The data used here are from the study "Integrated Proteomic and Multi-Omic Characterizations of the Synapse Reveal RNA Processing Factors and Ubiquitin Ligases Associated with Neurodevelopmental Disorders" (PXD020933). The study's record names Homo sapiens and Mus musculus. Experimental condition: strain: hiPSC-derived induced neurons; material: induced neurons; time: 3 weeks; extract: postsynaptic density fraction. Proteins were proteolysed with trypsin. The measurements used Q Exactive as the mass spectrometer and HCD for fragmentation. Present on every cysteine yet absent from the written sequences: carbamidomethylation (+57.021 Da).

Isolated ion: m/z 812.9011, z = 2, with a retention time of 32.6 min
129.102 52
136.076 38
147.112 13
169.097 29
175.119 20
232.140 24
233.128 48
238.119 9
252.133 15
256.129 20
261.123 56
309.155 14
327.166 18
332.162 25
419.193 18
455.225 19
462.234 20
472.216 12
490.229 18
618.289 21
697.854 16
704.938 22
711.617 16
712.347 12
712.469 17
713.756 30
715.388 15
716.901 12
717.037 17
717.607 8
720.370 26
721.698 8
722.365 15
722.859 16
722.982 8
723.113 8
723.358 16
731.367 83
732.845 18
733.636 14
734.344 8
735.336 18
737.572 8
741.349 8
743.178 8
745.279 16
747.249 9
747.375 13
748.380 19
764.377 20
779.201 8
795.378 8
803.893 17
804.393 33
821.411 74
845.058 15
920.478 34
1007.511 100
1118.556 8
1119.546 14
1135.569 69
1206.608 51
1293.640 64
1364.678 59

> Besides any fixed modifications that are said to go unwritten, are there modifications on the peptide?
No, none.

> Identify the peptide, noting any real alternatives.
1. YPASAQSVTNTSSVGR: almost certain

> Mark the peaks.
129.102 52 ?
136.076 38 imm(Y)
147.112 13 ?
169.097 29 int PA
175.119 20 y_1
232.140 24 y_2
233.128 48 a_2
238.119 9 int PAS-H2O
252.133 15 ?
256.129 20 int PAS
261.123 56 b_2
309.155 14 ?
327.166 18 int PASA
332.162 25 b_3
419.193 18 b_4
455.225 19 int PASAQ
462.234 20 a_5
472.216 12 b_5-H2O
490.229 18 b_5
618.289 21 b_6
697.854 16 ?
704.938 22 ?
711.617 16 ?
712.347 12 ?
712.469 17 ?
713.756 30 ?
715.388 15 ?
716.901 12 ?
717.037 17 ?
717.607 8 ?
720.370 26 y_7
721.698 8 ?
722.365 15 y_15-H2O²⁺
722.859 16 y_15-NH3²⁺
722.982 8 ?
723.113 8 ?
723.358 16 y_15-NH3²⁺ 13C
731.367 83 y_15²⁺
732.845 18 ?
733.636 14 ?
734.344 8 ?
735.336 18 ?
737.572 8 ?
741.349 8 ?
743.178 8 ?
745.279 16 ?
747.249 9 ?
747.375 13 ?
748.380 19 ?
764.377 20 ?
779.201 8 ?
795.378 8 ?
803.893 17 parent-H2O²⁺
804.393 33 b_8
821.411 74 y_8
845.058 15 ?
920.478 34 y_9
1007.511 100 y_10
1118.556 8 ?
1119.546 14 ?
1135.569 69 y_11
1206.608 51 y_12
1293.640 64 y_13
1364.678 59 y_14

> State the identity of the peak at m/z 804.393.
The ion observed at m/z 804.393 is b_8. It represents the first 8 residues (YPASAQSV), charge 1+.

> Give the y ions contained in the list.
y1, y2, y7, y8, y9, y10, y11, y12, y13, y14 and y15.